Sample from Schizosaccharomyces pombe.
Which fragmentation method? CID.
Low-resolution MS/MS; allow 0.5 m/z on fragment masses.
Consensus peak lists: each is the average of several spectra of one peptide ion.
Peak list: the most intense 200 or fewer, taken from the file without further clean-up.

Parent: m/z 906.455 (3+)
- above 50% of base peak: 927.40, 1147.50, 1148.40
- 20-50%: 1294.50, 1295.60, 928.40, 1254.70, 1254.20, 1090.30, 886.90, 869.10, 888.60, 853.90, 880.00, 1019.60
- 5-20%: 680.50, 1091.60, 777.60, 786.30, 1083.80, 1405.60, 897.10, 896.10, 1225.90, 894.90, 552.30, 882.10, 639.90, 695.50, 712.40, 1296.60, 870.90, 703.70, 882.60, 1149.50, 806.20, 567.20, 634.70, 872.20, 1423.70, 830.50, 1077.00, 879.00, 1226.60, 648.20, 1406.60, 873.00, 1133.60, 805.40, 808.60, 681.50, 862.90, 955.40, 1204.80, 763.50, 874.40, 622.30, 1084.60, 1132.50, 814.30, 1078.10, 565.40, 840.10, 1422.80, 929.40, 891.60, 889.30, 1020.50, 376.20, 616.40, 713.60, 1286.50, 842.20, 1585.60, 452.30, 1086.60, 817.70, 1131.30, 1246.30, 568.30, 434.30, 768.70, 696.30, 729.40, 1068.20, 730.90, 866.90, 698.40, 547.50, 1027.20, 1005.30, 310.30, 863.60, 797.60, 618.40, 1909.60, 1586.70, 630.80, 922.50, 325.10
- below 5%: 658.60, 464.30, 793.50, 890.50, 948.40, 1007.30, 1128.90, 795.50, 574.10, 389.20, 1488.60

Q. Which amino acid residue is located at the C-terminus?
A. K, that is, lysine.

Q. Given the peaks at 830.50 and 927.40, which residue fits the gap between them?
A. The observed gap, 96.90, agrees with the residue mass of proline (P), 97.05.

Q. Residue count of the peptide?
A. It contains 23 residues.

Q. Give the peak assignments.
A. y2 +YK = 310.30 | y4 +EI = 552.30 | y6 +YD = 830.50 | y7 +P = 927.40 | y7^2 = 464.30 | y8 +Y = 1090.30 | y9 +G = 1147.50 | y10 +F = 1294.50 | y11 +Q = 1422.80 | y12 +Y = 1585.60 | y12^2 = 793.50 | y15^2 +PNI = 955.40 | y17^2 +DK = 1077.00 | y18^2 +I = 1133.60 | y20^2 +PS = 1225.90 | y21^2 +G = 1254.20 | y22^3 +P = 869.10 | b5 = 452.30 | b6 +I = 565.40 | b8 +DK = 808.60 | b11 +PNI = 1132.50 | b11^2 = 567.20 | b13 +YQ = 1423.70 | b14^2 +F = 786.30 | b15^2 +G = 814.30 | b16^2 +Y = 896.10 | b19^2 +PYD = 1083.80 | b21^2 +EI = 1204.80 | b5-H2O = 434.30 | b15-H2O^2 = 805.40 | b16-H2O^2 = 886.90 | b12^2 or y10^2 = 648.20 | b10 or y16^2 = 1019.60 | y11-NH3 or b13-H2O = 1405.60 | y7 isotope = 928.40 | y9 isotope = 1148.40 | y12 isotope = 1586.70

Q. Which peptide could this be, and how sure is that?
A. LPGPSIDKPNIYQFGYPYDEIYK, probability 99%